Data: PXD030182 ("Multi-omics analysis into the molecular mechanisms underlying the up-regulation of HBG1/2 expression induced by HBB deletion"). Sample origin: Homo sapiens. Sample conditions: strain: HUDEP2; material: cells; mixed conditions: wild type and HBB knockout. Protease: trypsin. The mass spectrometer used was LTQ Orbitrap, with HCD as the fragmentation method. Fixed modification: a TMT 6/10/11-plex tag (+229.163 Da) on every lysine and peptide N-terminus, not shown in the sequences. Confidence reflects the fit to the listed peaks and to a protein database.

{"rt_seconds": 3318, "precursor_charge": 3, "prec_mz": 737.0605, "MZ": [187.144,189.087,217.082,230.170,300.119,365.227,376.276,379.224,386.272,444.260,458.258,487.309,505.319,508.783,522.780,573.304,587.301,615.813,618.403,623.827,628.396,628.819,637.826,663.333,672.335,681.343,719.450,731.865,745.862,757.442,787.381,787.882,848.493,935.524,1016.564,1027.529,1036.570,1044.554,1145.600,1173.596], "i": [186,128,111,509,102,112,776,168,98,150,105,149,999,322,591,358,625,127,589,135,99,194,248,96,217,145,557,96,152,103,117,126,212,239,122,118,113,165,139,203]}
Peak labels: 505.319 y2, 376.276 y1, 587.301 b8^2, 522.780 b7^2, 618.403 y3, 719.450 y4, 230.170 whole tag, 637.826 b9^2, 935.524 y6, 672.335 b10-H2O^2, 848.493 y5, 1173.596 b8, 628.819 b9-H2O^2, 379.224 b4^2, 1044.554 b7, 745.862 b11^2, 487.309 y2-H2O, 681.343 b10^2, 1145.600 a8, 189.087 internal-TS, 787.882 b12-H2O^2 isotope, 1016.564 a7, 1027.529 b7-NH3, 787.381 b12-H2O^2, 1036.570 y7, 217.082 internal-SE, 458.258 b6^2, 757.442 b4, 628.396 b3, 386.272 b1
ID: RLEEGTEETSETLEK - 99%
Formula: C87[13C]8H159N21[15N]2O36; Calculated mass: 2208.1527 Da; Backbone bonds with an ion: 12 of 14; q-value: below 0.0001; Protein match: Golgin subfamily A member 3 (GOLGA3, Q08378); Neutral mass: 2208.160 Da; Order not fixed by the main ion series: L2-E3, G5-T6